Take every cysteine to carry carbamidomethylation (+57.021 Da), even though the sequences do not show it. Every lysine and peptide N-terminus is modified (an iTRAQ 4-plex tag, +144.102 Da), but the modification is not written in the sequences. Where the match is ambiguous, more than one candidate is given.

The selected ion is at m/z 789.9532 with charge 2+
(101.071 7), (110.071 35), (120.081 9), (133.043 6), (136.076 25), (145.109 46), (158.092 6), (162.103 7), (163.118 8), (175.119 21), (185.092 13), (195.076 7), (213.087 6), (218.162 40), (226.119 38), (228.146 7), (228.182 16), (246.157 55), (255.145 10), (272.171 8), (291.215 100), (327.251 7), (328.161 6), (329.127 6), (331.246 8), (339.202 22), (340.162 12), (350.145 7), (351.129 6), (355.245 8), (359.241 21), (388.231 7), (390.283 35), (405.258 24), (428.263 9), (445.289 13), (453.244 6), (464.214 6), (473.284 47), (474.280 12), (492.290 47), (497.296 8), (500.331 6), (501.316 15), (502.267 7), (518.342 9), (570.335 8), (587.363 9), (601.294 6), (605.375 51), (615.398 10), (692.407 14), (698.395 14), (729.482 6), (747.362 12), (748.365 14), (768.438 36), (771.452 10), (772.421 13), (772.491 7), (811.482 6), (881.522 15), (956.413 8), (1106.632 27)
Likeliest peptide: TINPQIYSQVK (confidence 90%)
Modified residues: only the fixed ones | Chemical formula: C66[13C]6H119N17[15N]2O20 | Monoisotopic mass: 1577.9021 Da | Share of listed intensity explained: 62% | Backbone bonds with an ion: 10 of 10 | From protein: Leucine rich repeat containing 37 (Lrrc37, A2A9H6) | Residues: 743-753 | Taxon: Mus musculus | Neutral mass: 1577.892 Da | Residues whose order the peaks leave open: none
Marked peaks: 291.215 is y1; 390.283 is y2; 518.342 is y3; 605.375 is y4; 768.438 is y5; 881.522 is y6; 1106.632 is y8; 246.157 is b1; 359.241 is b2; 473.284 is b3; 570.335 is b4; 698.395 is b5; 811.482 is b6; 500.331 is y3-H2O; 501.316 is y3-NH3; 587.363 is y4-H2O; 218.162 is a1; 331.246 is a2; 445.289 is a3; 226.119 is int. PQ; 339.202 is int. PQI; 340.162 is int. NPQ; 453.244 is int. INPQ; 502.267 is int. PQIY; 101.071 is immonium Q; 136.076 is immonium Y; 145.109 is cleaved tag

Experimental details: Sample from Mus musculus. Conditions of this sample: material: sperm; itraq mix: Cmtm4 knockout and wild type. Digest: trypsin. Analysis was carried out on Q Exactive.